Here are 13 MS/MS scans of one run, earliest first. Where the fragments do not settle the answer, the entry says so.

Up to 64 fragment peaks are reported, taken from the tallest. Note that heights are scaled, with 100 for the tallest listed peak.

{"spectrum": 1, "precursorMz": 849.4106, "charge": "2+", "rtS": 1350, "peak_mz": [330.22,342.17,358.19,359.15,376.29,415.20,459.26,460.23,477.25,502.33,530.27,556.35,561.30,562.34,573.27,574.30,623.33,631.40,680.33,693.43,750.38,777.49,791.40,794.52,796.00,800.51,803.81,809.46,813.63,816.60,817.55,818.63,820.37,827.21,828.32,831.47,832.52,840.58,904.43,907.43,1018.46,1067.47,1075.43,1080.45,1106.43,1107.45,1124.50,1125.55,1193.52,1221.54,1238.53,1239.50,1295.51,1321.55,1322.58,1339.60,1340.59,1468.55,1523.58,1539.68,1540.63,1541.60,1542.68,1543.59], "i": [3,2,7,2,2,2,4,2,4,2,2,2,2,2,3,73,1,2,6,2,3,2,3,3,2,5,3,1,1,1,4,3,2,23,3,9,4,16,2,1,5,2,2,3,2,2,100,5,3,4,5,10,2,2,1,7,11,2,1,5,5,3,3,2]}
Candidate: [TMT6plex]-QTN[Deamidated]GC[Carbamidomethyl]LNGYTPSR, 99%
Modified residues: a TMT 6/10/11-plex tag on the N-terminus, deamidation on N3 and carbamidomethylation on C5 | Bond coverage: 9 of 12 | Measured neutral mass: 1696.807 Da
What each peak is:
1124.50 → y10
574.30 → b3
840.58 → precursor-H2O++
1340.59 → y12
1239.50 → y11
358.19 → b1
1339.60 → b10
680.33 → y6
1125.55 → y10 isotope
1238.53 → b9
1018.46 → b7
459.26 → b2
330.22 → a1
791.40 → b5
359.15 → y3
1107.45 → y10-NH3
342.17 → y3-NH3
1321.55 → b10-H2O
556.35 → b3-H2O
904.43 → b6
623.33 → y5

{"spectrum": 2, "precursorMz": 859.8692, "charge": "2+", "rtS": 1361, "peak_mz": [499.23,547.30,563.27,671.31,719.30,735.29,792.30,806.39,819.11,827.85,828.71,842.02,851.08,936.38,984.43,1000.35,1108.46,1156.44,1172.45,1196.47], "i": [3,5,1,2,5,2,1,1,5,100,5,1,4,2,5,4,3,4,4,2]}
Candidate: [TMT6plex]-MADGDSFNEM[Oxidation]NSR, 90%
Modified residues: a TMT 6/10/11-plex tag on the N-terminus and oxidation on M10 | Bond coverage: 4 of 12 | Measured neutral mass: 1717.724 Da
What each peak is:
719.30 → b5
547.30 → b3
1000.35 → y8
851.08 → precursor-H2O++
1172.45 → y10
936.38 → b7-NH3
1196.47 → b9
806.39 → b6

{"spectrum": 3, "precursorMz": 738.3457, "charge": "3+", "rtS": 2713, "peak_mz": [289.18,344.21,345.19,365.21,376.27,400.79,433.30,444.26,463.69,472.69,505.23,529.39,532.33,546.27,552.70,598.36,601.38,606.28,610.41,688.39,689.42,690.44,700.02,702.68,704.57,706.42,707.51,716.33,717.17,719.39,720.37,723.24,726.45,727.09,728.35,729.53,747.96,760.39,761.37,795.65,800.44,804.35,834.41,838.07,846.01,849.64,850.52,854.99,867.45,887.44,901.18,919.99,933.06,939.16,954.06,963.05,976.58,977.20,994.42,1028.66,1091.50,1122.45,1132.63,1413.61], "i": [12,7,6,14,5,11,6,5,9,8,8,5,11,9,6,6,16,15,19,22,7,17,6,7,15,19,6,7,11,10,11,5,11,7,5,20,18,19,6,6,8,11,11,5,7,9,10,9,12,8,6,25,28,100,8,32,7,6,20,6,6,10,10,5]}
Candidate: [TMT6plex]-FSHQASGFQC[Carbamidomethyl]DLTTN[Deamidated]NR, 95%
Modified residues: a TMT 6/10/11-plex tag on the N-terminus, carbamidomethylation on C10 and deamidation on N15 | Bond coverage: 12 of 16 | Measured neutral mass: 2212.015 Da
What each peak is:
963.05 → b15++
994.42 → y8
729.53 → b4
610.41 → b9++
747.96 → b11++
690.44 → b10++
601.38 → b3
606.28 → y5
365.21 → b4++
289.18 → y2
400.79 → b5++
834.41 → y7
804.35 → b12++
719.39 → y6
1122.45 → y9
546.27 → b8++
854.99 → b13++
800.44 → b5
887.44 → b6
505.23 → y4
472.69 → b7++
954.06 → b15-H2O++
846.01 → b13-H2O++
1091.50 → b8
552.70 → y9-H2O++
444.26 → b6++
1413.61 → y12

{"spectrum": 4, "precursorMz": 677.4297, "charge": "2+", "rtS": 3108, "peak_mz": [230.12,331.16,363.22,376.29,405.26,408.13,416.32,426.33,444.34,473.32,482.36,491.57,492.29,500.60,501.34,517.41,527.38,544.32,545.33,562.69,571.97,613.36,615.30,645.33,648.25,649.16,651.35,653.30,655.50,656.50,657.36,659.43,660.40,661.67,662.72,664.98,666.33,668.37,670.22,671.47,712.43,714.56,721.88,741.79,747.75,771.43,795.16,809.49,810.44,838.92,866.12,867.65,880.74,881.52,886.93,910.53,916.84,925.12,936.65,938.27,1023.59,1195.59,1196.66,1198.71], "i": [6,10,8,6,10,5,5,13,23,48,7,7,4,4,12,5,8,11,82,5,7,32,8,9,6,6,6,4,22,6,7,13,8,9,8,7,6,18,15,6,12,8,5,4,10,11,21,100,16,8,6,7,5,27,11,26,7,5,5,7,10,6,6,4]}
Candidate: [TMT6plex]-TITPPAAPK[TMT6plex], 99%
Modified residues: a TMT 6/10/11-plex tag on the N-terminus and a TMT 6/10/11-plex tag on K9 | Bond coverage: 8 of 8 | Measured neutral mass: 1352.845 Da
What each peak is:
809.49 → y6
545.33 → b3
473.32 → y2
881.52 → b7
910.53 → y7
444.34 → b2
668.37 → precursor-H2O++
426.33 → b2-H2O
712.43 → y5
544.32 → y3
1023.59 → y8
405.26 → y6++
331.16 → b1
615.30 → y4
376.29 → y1
416.32 → a2
517.41 → a3

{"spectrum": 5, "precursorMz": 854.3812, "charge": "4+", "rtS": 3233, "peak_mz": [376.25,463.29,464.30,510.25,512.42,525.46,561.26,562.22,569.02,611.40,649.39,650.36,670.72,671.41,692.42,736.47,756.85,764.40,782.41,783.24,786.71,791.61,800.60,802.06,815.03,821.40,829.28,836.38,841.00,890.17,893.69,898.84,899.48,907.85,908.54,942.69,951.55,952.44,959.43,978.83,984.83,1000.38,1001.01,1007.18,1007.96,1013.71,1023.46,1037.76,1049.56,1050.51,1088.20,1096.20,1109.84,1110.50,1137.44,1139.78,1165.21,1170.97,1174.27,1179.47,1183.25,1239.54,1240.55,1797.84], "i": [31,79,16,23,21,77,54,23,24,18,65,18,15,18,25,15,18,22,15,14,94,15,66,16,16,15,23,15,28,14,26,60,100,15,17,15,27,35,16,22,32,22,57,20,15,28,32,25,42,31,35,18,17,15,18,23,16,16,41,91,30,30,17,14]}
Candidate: [TMT6plex]-SSSSASSEASETC[Carbamidomethyl]QSVSEC[Carbamidomethyl]SSPTSDWSK[TMT6plex] picked at isotope +1, 99%
Modified residues: a TMT 6/10/11-plex tag on the N-terminus, carbamidomethylation on C13, carbamidomethylation on C19 and a TMT 6/10/11-plex tag on K28 | Bond coverage: 16 of 27 | Measured neutral mass: 3413.496 Da (M+1 peak)
What each peak is:
463.29 → y2
525.46 → y7++
800.60 → y12++
649.39 → y3
898.84 → b16-H2O++
1049.56 → y7
1174.27 → b21-H2O++
1088.20 → y17++
952.44 → y6 or b8
1023.46 → b9
1050.51 → y7 isotope
376.25 → y1
1183.25 → b21++
1239.54 → b11
951.55 → b17++
893.69 → y14++
692.42 → y10++
1037.76 → y16++
569.02 → y8++
1139.78 → b20++
764.40 → y4
512.42 → b9++
650.36 → y3 isotope
1096.20 → b19++
756.85 → y11++
1240.55 → b11 isotope
815.03 → b14++
464.30 → y2 isotope
907.85 → b16++
736.47 → b6
1110.50 → b10

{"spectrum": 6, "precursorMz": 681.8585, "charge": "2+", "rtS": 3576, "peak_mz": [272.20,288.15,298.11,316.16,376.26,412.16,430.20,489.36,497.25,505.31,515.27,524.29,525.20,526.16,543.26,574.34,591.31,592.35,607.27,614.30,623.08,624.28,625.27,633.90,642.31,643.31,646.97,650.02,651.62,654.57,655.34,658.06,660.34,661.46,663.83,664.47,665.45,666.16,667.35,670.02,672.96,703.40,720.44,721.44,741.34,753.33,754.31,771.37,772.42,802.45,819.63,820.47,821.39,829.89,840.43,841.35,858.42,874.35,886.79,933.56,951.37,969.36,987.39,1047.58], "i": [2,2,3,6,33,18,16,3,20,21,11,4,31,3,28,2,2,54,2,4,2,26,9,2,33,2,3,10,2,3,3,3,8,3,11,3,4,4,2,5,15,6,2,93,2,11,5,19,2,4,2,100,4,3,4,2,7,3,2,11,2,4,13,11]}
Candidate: EWNIVESEK[TMT6plex], 99%
Modified residues: a TMT 6/10/11-plex tag on K9 | Bond coverage: 7 of 8 | Measured neutral mass: 1361.702 Da
What each peak is:
820.47 → y5
721.44 → y4
592.35 → y3
376.26 → y1
642.31 → b5
525.20 → b4-H2O
543.26 → b4
624.28 → b5-H2O
505.31 → y2
771.37 → b6
412.16 → b3-H2O
430.20 → b3
672.96 → precursor-H2O++
987.39 → b8
1047.58 → y7
753.33 → b6-H2O
933.56 → y6
515.27 → a4 or y7-H2O++
858.42 → b7
703.40 → y4-H2O
316.16 → b2
614.30 → a5
969.36 → b8-H2O
524.29 → y7++
802.45 → y5-H2O
821.39 → y5 isotope
840.43 → b7-H2O
298.11 → b2-H2O
772.42 → b6 isotope
574.34 → y3-H2O
643.31 → b5 isotope
288.15 → a2

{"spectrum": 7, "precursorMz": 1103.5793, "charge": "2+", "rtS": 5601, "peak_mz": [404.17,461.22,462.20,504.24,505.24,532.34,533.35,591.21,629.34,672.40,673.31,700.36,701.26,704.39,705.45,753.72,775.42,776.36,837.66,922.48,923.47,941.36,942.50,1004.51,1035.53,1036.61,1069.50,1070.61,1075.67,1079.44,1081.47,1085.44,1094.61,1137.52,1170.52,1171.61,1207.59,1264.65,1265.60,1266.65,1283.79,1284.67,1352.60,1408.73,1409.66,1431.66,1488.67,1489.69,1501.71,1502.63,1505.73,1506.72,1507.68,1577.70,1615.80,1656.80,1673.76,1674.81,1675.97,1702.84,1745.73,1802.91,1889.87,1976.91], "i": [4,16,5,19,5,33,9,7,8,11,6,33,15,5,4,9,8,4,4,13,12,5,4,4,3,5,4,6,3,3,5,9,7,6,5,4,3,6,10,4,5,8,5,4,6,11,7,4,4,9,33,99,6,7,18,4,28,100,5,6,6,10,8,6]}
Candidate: [TMT6plex]-SSGAPAPGSGATIFALSSGQGR picked at isotope +1, 99%
Modified residues: a TMT 6/10/11-plex tag on the N-terminus | Bond coverage: 15 of 21 | Measured neutral mass: 2205.144 Da (M+1 peak)
What each peak is:
700.36 → b6
532.34 → b4
1505.73 → y16
1673.76 → y18
504.24 → y5
461.22 → b3
701.26 → b6 isotope
922.48 → y9
672.40 → a6
1265.60 → b13-H2O
753.72 → y16++
533.35 → b4 isotope
629.34 → b5
775.42 → y8
1488.67 → y16-NH3
591.21 → y6
1264.65 → y13
704.39 → y7
1170.52 → b12
462.20 → b3 isotope
941.36 → b9
505.24 → y5 isotope
1283.79 → b13
776.36 → y8 isotope
1656.80 → y18-NH3
837.66 → y18++
1489.69 → y16-NH3 isotope
404.17 → b2
1171.61 → b12 isotope
1069.50 → b11
1408.73 → y15
1501.71 → b15
1035.53 → y10
1207.59 → y12

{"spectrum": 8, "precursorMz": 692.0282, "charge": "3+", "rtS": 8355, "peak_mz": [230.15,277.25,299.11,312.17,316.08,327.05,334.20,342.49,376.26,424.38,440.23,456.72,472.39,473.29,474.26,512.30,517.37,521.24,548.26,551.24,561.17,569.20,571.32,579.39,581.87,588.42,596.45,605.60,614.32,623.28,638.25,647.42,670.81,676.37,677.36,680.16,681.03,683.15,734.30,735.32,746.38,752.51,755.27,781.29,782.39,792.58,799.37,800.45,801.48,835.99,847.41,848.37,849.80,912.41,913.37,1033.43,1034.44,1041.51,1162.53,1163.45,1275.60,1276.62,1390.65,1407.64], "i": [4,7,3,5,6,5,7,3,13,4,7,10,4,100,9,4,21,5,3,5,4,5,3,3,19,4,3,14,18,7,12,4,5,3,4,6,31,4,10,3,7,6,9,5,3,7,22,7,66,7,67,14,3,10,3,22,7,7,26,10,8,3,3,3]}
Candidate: [TMT6plex]-GFNEGLWEIDNN[Ammonia-loss]PK[TMT6plex], 40% / [TMT6plex]-GFNEGLWEIDN[Ammonia-loss]NPK[TMT6plex], 35%
Measured neutral mass: 2073.063 Da
What each peak is for the first candidate:
473.29 → y2
847.41 → b6
801.48 → b12++
1162.53 → b8
1033.43 → b7
799.37 → y5
517.37 → b7++
581.87 → b8++
614.32 → y8++
848.37 → b6 isotope
605.60 → y8-H2O++ or y8-NH3++
376.26 → y1
638.25 → b9++
912.41 → y6
734.30 → b5
1163.45 → b8 isotope
456.72 → y6++
755.27 → y11-NH3++ or y11-H2O++
474.26 → y2 isotope
1275.60 → b9
1041.51 → y7
800.45 → y5 isotope
1034.44 → b7 isotope
670.81 → y9++
781.29 → y5-H2O
521.24 → y7++
677.36 → b4
548.26 → b3
913.37 → y6 isotope
735.32 → b5 isotope
1390.65 → b10
849.80 → b13++
1276.62 → b9 isotope

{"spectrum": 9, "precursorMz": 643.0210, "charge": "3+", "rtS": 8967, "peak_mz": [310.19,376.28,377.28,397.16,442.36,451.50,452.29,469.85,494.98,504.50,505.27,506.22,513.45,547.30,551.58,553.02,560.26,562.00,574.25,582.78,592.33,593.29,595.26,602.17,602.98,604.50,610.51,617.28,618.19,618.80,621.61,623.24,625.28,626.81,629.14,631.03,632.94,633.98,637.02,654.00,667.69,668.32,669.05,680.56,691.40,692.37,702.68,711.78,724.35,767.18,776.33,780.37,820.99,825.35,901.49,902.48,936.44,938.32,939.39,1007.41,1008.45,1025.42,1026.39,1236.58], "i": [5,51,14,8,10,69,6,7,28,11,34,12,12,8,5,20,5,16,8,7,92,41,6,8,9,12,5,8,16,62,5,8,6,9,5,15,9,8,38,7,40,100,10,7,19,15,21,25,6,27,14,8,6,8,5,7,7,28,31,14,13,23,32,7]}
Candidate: [TMT6plex]-M[Oxidation]QGEK[TMT6plex]GMQGEK[TMT6plex] picked at isotope +1, 98%
Modified residues: a TMT 6/10/11-plex tag on the N-terminus, oxidation on M1, a TMT 6/10/11-plex tag on K5 and a TMT 6/10/11-plex tag on K11 | Bond coverage: 3 of 10 | Measured neutral mass: 1926.041 Da (M+1 peak)
What each peak is:
618.80 → b7++ or y7++
376.28 → y1
637.02 → precursor-H2O+++
505.27 → y2 or b2
711.78 → y9++ or b9++
691.40 → b4
776.33 → b10++
1236.58 → b7

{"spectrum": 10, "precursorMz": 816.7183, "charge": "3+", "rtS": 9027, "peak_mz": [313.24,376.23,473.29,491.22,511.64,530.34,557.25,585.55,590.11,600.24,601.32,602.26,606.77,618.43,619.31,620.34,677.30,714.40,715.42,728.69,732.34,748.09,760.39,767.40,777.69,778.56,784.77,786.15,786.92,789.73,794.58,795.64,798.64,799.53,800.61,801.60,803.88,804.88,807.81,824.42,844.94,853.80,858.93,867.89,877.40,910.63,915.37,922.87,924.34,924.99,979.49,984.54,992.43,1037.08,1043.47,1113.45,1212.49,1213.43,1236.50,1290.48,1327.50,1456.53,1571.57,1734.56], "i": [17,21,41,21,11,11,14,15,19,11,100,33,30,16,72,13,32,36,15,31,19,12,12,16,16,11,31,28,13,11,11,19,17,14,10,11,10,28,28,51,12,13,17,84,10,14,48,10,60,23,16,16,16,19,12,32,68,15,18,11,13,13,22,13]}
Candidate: [TMT6plex]-GNEFFC[Carbamidomethyl]EVDED[Dehydrated]YIQDK[TMT6plex], 25% / [TMT6plex]-GNEFFC[Carbamidomethyl]EVDEDYIQD[Dehydrated]K[TMT6plex], 20%
Measured neutral mass: 2447.133 Da
What each peak is for the first candidate:
601.32 → y3-H2O
619.31 → y3
1212.49 → b8
824.42 → b5
915.37 → b13++
473.29 → y2-H2O
714.40 → y4-H2O
602.26 → y3-H2O isotope
677.30 → b4
1113.45 → b7
728.69 → b10++
606.77 → b8++
376.23 → y1
491.22 → y2
1037.08 → b15++
732.34 → y4
1236.50 → y8
858.93 → b12++
984.54 → b6
992.43 → y6
777.69 → b11++
979.49 → b14++
1213.43 → b8 isotope
557.25 → b7++
1456.53 → b10
620.34 → y3 isotope
1327.50 → b9
530.34 → b3
877.40 → y12-H2O++ or y5-H2O
803.88 → y11-H2O++

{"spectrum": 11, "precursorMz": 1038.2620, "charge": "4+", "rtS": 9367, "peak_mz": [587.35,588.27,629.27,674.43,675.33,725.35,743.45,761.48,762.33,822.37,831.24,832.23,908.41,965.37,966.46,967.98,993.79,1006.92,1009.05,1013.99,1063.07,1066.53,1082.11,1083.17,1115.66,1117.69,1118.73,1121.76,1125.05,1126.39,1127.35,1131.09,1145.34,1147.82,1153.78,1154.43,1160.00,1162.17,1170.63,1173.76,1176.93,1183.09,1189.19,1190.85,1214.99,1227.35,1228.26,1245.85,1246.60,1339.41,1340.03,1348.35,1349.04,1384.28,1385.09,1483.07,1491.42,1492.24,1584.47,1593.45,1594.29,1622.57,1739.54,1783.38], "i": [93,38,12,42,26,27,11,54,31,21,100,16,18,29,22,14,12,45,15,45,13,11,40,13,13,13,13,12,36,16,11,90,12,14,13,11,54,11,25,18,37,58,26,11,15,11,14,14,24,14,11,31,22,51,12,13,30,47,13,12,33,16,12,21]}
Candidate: TFGGFASSSFGEQK[TMT6plex]PTGTFSSGGGSVASQGFGFSSPNK[TMT6plex], 90%
Modified residues: a TMT 6/10/11-plex tag on K14 and a TMT 6/10/11-plex tag on K38 | Bond coverage: 12 of 37 | Measured neutral mass: 4149.019 Da
What each peak is:
831.24 → b14++
587.35 → y3
761.48 → y5
674.43 → y4
588.27 → y3 isotope
1348.35 → b26++
762.33 → y5 isotope
1491.42 → b29++
965.37 → y7
966.46 → y7 isotope
908.41 → y6
1126.39 → b20++
1009.05 → b18++
1245.85 → y24++
1584.47 → b31-H2O++
993.79 → y19++
1593.45 → b31++
743.45 → y5-H2O
1190.85 → y32+++

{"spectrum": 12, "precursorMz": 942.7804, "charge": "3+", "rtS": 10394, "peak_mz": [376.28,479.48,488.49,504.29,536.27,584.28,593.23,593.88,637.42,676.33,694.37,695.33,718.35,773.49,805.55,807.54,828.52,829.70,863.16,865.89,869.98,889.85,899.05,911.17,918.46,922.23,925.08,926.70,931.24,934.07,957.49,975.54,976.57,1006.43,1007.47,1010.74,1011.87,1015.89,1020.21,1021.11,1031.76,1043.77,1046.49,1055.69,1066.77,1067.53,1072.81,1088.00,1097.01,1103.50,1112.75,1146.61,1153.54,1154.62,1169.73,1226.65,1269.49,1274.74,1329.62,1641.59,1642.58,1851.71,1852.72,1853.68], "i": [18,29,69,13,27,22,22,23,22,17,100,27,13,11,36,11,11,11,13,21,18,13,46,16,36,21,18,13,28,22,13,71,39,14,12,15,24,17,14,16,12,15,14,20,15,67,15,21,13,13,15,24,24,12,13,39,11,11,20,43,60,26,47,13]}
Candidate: VLATDFDDEFDDEEPLPAIGTC[Carbamidomethyl]K[TMT6plex], 90%
Modified residues: carbamidomethylation on C22 and a TMT 6/10/11-plex tag on K23 | Bond coverage: 10 of 22 | Measured neutral mass: 2825.319 Da
What each peak is:
694.37 → y4
975.54 → y7
488.49 → y7++
1641.59 → b14
976.57 → y7 isotope
536.27 → y2
695.33 → y4 isotope
1851.71 → b16
1153.54 → b10
637.42 → y3
869.98 → b15++
376.28 → y1
676.33 → y4-H2O
911.17 → y14++
1010.74 → b18++
1006.43 → b9
926.70 → b16++
957.49 → y7-H2O
1154.62 → b10 isotope
807.54 → y5
828.52 → y13-H2O++

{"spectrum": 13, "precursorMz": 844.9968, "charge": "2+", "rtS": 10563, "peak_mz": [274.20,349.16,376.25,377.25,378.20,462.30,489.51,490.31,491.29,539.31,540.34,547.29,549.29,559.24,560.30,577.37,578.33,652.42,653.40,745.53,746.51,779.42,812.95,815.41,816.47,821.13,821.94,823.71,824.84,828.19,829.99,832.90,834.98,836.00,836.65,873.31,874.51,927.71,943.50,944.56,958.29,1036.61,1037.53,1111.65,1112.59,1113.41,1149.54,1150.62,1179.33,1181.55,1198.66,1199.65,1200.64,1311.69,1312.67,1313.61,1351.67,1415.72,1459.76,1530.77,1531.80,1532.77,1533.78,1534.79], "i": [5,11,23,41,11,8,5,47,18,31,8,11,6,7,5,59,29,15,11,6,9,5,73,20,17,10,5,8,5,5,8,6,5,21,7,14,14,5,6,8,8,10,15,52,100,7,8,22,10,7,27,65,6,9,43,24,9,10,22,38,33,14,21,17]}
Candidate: [TMT6plex]-FLSPAQYLYK[TMT6plex] picked at isotope +1, 99%
Modified residues: a TMT 6/10/11-plex tag on the N-terminus and a TMT 6/10/11-plex tag on K10 | Bond coverage: 8 of 9 | Measured neutral mass: 1687.979 Da (M+1 peak)
What each peak is:
577.37 → b3
1111.65 → y7
490.31 → b2
1312.67 → b9
377.25 → b1
539.31 → y2
578.33 → b3 isotope
1198.66 → y8
1313.61 → b9 isotope
376.25 → y1
815.41 → y4
491.29 → b2 isotope
652.42 → y3
378.20 → b1 isotope
349.16 → a1
1036.61 → b7
1311.69 → y9
462.30 → a2
1149.54 → b8
540.34 → y2 isotope
1181.55 → y8-NH3
559.24 → b3-H2O
745.53 → b5
549.29 → a3
943.50 → y5

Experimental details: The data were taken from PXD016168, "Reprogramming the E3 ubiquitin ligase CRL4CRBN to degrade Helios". The biological source of the sample is Homo sapiens. Experimental condition: run type: fraction series; strain: Jurkat; material: cells; health: T-cell acute lymphoblastic leukemia cell line; time: 4 hours; tmt channels: vehicle (DMSO) x3, ALV1 1 µM, ALV2 1 µM; fraction: 6. Digestion was done with trypsin. MS2 spectra: CID, acquired on Orbitrap Fusion Lumos. Fragments were measured at unit resolution, so match them within 0.5 m/z.